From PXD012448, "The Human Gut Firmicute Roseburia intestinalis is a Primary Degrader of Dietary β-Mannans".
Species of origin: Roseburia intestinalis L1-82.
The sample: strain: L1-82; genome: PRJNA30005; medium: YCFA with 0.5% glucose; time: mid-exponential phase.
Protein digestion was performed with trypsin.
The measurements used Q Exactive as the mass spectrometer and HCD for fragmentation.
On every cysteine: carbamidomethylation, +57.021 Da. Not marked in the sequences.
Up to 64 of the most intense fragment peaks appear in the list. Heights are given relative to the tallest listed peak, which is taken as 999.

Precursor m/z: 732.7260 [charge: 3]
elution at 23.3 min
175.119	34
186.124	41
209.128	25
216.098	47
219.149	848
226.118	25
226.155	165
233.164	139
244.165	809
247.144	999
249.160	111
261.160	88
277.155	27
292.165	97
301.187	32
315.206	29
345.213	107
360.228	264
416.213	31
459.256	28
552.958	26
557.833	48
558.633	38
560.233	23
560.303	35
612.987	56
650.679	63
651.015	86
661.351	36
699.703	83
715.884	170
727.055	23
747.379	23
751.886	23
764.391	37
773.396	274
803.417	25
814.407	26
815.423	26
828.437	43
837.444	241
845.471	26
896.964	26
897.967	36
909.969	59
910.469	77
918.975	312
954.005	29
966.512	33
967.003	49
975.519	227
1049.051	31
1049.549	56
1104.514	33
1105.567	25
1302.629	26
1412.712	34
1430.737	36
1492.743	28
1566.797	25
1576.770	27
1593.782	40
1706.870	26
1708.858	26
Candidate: VFLYKDSNDRLIATTNTPK (confidence 99%)
Elemental formula: C98H158N26O31; Precursor error: -1.1 ppm; Matched intensity: 87%; Cleavages seen: 13 of 18; Protein's organism: Roseburia intestinalis; Order not fixed by the main ion series: S7-D9, R10-L11, I12-A13, P18-K19
Labelled peaks:
175.119	34 ?
186.124	41 ?
209.128	25 ?
216.098	47 internal TN
219.149	848 a2+
226.118	25 ?
226.155	165 y2-H2O+
233.164	139 internal FL-CO
244.165	809 y2+
247.144	999 b2+
249.160	111 internal LY-CO
261.160	88 internal FL
277.155	27 internal LY
292.165	97 internal YK
301.187	32 ?
315.206	29 ?
345.213	107 y3+
360.228	264 b3+
416.213	31 ?
459.256	28 y4+
552.958	26 ?
557.833	48 y10++
558.633	38 ?
560.233	23 ?
560.303	35 y5+
612.987	56 y16+++
650.679	63 y17+++
651.015	86 y17+++ M+1
661.351	36 y6+
699.703	83 y18+++
715.884	170 y13++
727.055	23 precursor-NH3+++
747.379	23 ?
751.886	23 ?
764.391	37 y14-H2O++
773.396	274 y14++
803.417	25 ?
814.407	26 ?
815.423	26 ?
828.437	43 y8-NH3+
837.444	241 y15++
845.471	26 y8+
896.964	26 ?
897.967	36 ?
909.969	59 y16-H2O++
910.469	77 y16-NH3++
918.975	312 y16++
954.005	29 ?
966.512	33 y17-H2O++
967.003	49 y17-NH3++
975.519	227 y17++
1049.051	31 y18++
1049.549	56 y18++ M+1
1104.514	33 ?
1105.567	25 ?
1302.629	26 ?
1412.712	34 ?
1430.737	36 ?
1492.743	28 ?
1566.797	25 ?
1576.770	27 ?
1593.782	40 ?
1706.870	26 ?
1708.858	26 ?